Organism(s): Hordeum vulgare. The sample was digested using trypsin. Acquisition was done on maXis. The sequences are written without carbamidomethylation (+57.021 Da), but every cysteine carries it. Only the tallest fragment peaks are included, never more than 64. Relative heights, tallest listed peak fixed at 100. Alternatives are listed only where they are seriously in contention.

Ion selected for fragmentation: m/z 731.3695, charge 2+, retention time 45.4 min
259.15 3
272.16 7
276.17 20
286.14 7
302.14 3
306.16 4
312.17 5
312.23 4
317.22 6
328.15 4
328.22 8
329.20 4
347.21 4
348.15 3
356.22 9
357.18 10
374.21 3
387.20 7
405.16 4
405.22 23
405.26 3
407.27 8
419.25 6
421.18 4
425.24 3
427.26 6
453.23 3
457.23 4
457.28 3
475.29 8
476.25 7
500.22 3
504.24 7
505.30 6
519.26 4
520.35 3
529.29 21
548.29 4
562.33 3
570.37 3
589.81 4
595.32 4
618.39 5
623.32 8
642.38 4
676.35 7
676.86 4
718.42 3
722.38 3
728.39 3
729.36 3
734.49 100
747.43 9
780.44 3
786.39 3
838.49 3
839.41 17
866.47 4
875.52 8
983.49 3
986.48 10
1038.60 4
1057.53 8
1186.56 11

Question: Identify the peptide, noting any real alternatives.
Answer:
* FKEAFYQELMR (confident)

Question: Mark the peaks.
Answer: 259.15: b2-NH3, 276.17: b2, 306.16: y2, 312.17: b5++, 387.20: b3-H2O, 405.22: b3, 419.25: y3, 476.25: b4, 548.29: y4, 623.32: b5, 676.35: y5, 786.39: b6, 839.41: y6, 986.48: y7, 1057.53: y8, 1186.56: y9